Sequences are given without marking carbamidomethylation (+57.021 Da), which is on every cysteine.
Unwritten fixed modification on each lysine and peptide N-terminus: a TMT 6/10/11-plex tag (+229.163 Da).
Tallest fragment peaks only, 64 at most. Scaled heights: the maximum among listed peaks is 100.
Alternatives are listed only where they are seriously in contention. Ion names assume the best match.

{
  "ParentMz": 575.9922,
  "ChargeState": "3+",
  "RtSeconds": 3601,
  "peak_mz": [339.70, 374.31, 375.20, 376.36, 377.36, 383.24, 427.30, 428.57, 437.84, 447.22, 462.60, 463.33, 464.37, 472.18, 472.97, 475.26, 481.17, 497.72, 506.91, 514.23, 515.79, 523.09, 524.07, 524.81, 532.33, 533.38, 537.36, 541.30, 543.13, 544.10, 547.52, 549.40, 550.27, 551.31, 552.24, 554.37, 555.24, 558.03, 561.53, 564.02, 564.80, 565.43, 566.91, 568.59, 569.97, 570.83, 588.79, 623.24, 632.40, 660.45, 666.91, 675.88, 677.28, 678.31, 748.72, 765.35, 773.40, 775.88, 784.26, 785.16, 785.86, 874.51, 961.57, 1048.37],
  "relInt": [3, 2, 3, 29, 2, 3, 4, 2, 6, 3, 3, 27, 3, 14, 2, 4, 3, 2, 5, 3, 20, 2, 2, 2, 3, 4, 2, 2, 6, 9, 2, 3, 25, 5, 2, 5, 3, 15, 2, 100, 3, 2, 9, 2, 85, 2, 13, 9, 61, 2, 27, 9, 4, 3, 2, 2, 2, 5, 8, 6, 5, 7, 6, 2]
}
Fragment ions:
569.97 precursor-H2O^3
632.40 b10^2
376.36 y1
463.33 y2
666.91 b11-H2O^2
550.27 y3
515.79 b8-H2O^2
472.18 b7-H2O^2
588.79 b9^2
675.88 b11^2
623.24 b10-H2O^2
874.51 b6
961.57 b7
437.84 b6^2
551.31 y3 isotope
383.24 y5^2
532.33 y3-H2O
464.37 y2 isotope
773.40 b5
377.36 y1 isotope
Top candidate: TLLSETSSQSSK
Estimated confidence: high
Next best: none
Mods: only the fixed ones | Calculated mass: 1724.9562 Da | Explained intensity: 58% | Cleavages seen: 6 of 11 | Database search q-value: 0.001 | Precursor neutral mass: 1724.955 Da | Order taken from the database: T1-E5, S8-Q9

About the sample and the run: Material from Mus musculus was analysed. Enzymatic digestion was performed using trypsin. The data were collected using CID fragmentation. Low-resolution MS/MS; allow 0.5 m/z on fragment masses.